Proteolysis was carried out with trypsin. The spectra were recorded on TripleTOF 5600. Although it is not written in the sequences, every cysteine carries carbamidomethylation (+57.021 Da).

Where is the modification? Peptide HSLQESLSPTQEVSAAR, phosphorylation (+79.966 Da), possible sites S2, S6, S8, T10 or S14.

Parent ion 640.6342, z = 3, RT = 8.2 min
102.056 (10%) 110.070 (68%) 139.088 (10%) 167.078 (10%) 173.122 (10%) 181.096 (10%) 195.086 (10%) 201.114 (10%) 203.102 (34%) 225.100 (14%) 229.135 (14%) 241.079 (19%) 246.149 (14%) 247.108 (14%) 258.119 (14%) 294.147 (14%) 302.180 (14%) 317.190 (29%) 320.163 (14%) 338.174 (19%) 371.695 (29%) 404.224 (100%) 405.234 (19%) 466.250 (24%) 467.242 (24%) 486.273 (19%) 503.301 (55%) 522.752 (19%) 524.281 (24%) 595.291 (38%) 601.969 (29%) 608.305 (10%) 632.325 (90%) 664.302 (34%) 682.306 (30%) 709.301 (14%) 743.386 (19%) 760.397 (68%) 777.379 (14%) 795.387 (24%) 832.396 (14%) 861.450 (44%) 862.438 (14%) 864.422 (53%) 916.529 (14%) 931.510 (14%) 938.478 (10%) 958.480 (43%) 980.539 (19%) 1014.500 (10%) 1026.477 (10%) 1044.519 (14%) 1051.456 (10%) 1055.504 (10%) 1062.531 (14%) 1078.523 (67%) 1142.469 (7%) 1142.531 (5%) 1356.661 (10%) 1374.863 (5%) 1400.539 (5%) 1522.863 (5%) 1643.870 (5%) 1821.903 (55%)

What is seen for b6 at 682.306 and b7 at 795.387 fits S8 and does not fit S6. With the modification on S8 there is a fit to y8 at 861.450 and y9 at 958.480; with it on T10 there is not. Compatible with b5 at 595.291, b6 at 682.306 and b7 at 795.387: S8. Not compatible: S2. The modification sits at S8, so the peptide is HSLQESLS[Phospho]PTQEVSAAR.

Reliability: near certain
Peak identities: [(102.056, "Imm-E"), (110.070, "Imm-H"), (225.100, "b2"), (317.190, "y3"), (371.695, "y7-H2O++"), (404.224, "y4"), (466.250, "b4"), (486.273, "y5-NH3"), (503.301, "y5"), (595.291, "b5"), (632.325, "y6"), (664.302, "b6-H2O"), (682.306, "b6"), (709.301, "b12++"), (760.397, "y7"), (777.379, "b7-H2O"), (795.387, "b7"), (861.450, "y8"), (864.422, "b8-H3PO4"), (958.480, "y9"), (1062.531, "b10-H3PO4"), (1142.469, "b10-H2O"), (1356.661, "y13-H3PO4")]